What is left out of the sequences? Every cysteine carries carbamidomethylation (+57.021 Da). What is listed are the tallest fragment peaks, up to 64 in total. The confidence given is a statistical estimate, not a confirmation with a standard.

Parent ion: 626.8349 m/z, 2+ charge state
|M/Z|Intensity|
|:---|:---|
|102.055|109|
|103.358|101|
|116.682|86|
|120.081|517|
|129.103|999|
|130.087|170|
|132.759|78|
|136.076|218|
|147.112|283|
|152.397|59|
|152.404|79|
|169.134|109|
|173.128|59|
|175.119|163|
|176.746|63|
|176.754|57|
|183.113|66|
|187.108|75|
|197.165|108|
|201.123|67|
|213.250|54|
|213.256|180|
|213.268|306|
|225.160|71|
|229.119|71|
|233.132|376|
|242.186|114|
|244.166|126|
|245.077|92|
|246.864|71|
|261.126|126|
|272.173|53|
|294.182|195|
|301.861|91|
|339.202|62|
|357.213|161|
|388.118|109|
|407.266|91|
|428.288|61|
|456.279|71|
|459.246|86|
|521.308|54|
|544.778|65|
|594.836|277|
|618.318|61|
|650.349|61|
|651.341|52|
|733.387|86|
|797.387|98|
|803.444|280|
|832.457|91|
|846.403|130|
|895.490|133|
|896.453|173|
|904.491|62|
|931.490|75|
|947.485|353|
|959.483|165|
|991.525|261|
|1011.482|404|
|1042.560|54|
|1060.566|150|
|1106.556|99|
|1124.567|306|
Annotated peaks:
147.112: y1
294.182: y2
407.266: y3
521.308: y4
650.349: y5
797.387: y6
896.453: y7
1011.482: y8
1124.567: y9
242.186: b2
357.213: b3
456.279: b4
846.403: b7
959.483: b8
1106.556: b9
129.103: y1-H2O
130.087: y1-NH3
733.387: y6-CH4SO
832.457: y7-CH4SO
947.485: y8-CH4SO
1060.566: y9-CH4SO
225.160: b2-NH3
339.202: b3-H2O
895.490: b8-CH4SO
1042.560: b9-CH4SO
544.778: b9-H2O(2+)
428.288: a4
931.490: a8
594.836: p-CH4SO(2+)
618.318: p-NH3(2+)
102.055: imm. E
120.081: imm. F
Peptide: KLDVM[Oxidation]ENIFK
Certainty: 99%
Modifications: oxidation on M5
Matched intensity: 60%
Source protein: Uncharacterized protein (AWC38_SpisGene21285, A0A2B4RBM7)

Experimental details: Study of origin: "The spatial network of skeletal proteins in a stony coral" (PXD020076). The sample is from Stylophora pistillata. Sample details: material: skeleton (cleaned skeletal powder); treatment: BS3 cross-linking; extract: EDTA-soluble skeletal organic matrix. The digest was prepared with trypsin. Measurements were performed with Q Exactive HF as the instrument.